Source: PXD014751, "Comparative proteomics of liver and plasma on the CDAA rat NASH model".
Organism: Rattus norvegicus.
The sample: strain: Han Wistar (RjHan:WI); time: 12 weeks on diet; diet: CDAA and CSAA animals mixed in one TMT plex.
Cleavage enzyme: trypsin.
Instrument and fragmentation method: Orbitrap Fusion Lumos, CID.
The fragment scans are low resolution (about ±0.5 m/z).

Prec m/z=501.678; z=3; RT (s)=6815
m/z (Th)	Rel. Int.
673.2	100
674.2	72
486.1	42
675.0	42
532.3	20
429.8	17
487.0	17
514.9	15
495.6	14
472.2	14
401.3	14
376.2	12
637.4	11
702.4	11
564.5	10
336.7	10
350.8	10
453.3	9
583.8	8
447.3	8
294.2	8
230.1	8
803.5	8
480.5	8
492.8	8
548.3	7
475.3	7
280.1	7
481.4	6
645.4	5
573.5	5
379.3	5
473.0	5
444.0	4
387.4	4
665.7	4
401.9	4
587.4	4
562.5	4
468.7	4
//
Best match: (+229.16)-K(+229.16)ITGLGVK(+229.16)
Chance of being right: 99%
Modified residues: a TMT 6/10/11-plex tag on the N-terminus, a TMT 6/10/11-plex tag on K1 and a TMT 6/10/11-plex tag on K8
Formula: C61[13C]12H130N13[15N]3O16
Matched intensity: 35%
Cleavages seen: 7 of 7
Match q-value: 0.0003
Order not shown by the fragments: none
Ion assignments: 294.2 = b1(2+), 350.8 = b2(2+), 376.2 = y1, 401.3 = b3(2+), 429.8 = b4(2+), 475.3 = y2, 486.1 = b5(2+), 495.6 = p-H2O(3+), 514.9 = b6(2+), 532.3 = y3, 564.5 = b7(2+), 587.4 = b1, 645.4 = y4, 702.4 = y5, 803.5 = y6